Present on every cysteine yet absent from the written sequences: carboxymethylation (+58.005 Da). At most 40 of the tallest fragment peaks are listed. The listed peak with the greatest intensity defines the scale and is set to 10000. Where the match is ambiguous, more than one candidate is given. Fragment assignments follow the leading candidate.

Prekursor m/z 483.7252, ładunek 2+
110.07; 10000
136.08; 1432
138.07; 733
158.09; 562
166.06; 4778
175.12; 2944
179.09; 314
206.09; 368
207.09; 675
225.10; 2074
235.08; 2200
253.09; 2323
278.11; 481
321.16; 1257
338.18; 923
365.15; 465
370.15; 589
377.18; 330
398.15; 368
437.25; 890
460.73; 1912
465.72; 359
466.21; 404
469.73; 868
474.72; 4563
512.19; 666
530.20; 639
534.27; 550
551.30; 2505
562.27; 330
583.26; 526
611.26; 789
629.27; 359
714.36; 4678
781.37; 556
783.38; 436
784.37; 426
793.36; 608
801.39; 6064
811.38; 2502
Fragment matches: 175.12 [y1], 338.18 [y2], 437.25 [y3], 551.30 [y4], 714.36 [y5], 801.39 [y6], 166.06 [b1], 253.09 [b2], 530.20 [b4], 629.27 [b5], 158.09 [y1-NH3], 321.16 [y2-NH3], 534.27 [y4-NH3], 783.38 [y6-H2O], 784.37 [y6-NH3], 235.08 [b2-H2O], 398.15 [b3-H2O], 512.19 [b4-H2O], 611.26 [b5-H2O], 138.07 [a1], 225.10 [a2], 474.72 [prec-H2O++], 278.11 [internal YN], 365.15 [internal SYN], 377.18 [internal YNV], 110.07 [imm. H], 136.08 [imm. Y]
What it could be:
1. (fo)-HSYNVYR (90%)
Mods: formylation on the N-terminus
Share of listed intensity explained: 84%
Backbone bonds with an ion: 6 of 6
Source protein: Paramyosin (MEDL_24660, A0A8S3RM96)
Protein positions: 21-27
Taxon: Mytilus edulis

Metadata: The sample originates from Mytilus edulis. Proteins were cut into peptides with trypsin. Data acquired on Orbitrap Fusion.